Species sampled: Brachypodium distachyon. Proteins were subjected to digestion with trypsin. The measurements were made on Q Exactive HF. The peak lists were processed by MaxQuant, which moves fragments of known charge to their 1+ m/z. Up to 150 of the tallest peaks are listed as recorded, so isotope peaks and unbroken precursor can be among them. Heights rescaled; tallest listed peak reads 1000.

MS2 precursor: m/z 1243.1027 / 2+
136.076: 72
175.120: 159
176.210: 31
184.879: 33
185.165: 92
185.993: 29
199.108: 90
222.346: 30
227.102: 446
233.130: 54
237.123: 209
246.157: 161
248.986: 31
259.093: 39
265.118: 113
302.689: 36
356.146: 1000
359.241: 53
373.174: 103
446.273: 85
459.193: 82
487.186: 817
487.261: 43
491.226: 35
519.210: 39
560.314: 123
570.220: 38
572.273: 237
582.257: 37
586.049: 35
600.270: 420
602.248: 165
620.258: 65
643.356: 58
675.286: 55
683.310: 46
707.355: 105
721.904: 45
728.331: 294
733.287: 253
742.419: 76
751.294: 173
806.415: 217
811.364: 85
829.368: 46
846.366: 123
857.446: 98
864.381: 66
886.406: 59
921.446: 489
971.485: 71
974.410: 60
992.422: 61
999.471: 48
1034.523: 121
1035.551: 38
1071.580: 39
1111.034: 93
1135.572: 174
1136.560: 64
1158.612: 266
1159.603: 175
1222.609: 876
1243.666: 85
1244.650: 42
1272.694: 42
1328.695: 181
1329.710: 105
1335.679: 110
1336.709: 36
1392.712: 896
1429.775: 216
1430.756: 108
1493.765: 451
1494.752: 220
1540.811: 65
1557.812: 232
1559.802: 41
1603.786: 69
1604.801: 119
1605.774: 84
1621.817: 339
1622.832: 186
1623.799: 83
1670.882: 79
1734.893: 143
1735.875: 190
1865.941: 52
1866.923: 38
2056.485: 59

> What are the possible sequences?
TYPEEMIQTGISTIDVM[Oxidation]NSIAR
Certainty: 99%
Lower-ranked matches: -

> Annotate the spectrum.
internal-PEE at 356.146, y13 at 1392.712, y11 at 1222.609, internal-PEEM at 487.186, y8 at 921.446, y14 at 1493.765, internal-PE at 227.102, internal-PEEMI at 600.270, y15 at 1621.817, internal-PEEMIQ at 728.331, y11-CH4SO at 1158.612, b6-H2O at 733.287, y15-CH4SO at 1557.812, y7 at 806.415, a2 at 237.123, y15 isotope at 1622.832, y10 at 1135.572, b6 at 751.294, b5-H2O at 602.248, y2 at 246.157, y1 at 175.120, y16 at 1734.893, b7-H2O at 846.366, y5 at 560.314, y9 at 1034.523, y15-NH3 at 1604.801, b2 at 265.118, y12 at 1335.679, y6 at 707.355, y8-CH4SO at 857.446, y20 2+ at 1111.034, internal-PE-CO at 199.108, y4 at 446.273, y7-CH4SO at 742.419, Y immonium at 136.076, y15-H2O at 1603.786, b7 at 864.381, b5 at 620.258, b8 at 992.422, b8-H2O at 974.410, y3 at 359.241, y17 at 1865.941, internal-EE at 259.093, internal-YPEE at 519.210, y10-CH4SO at 1071.580

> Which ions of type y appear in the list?
y1, y2, y3, y4, y5, y6, y7, y8, y9, y10, y11, y12, y13, y14, y15, y16, y17 and y20.

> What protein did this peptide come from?
Vacuolar proton pump subunit B (LOC100844274, I1HQW0), residues 138 to 159 (other genes whose proteins hold it: 2).

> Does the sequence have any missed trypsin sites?
Zero missed sites.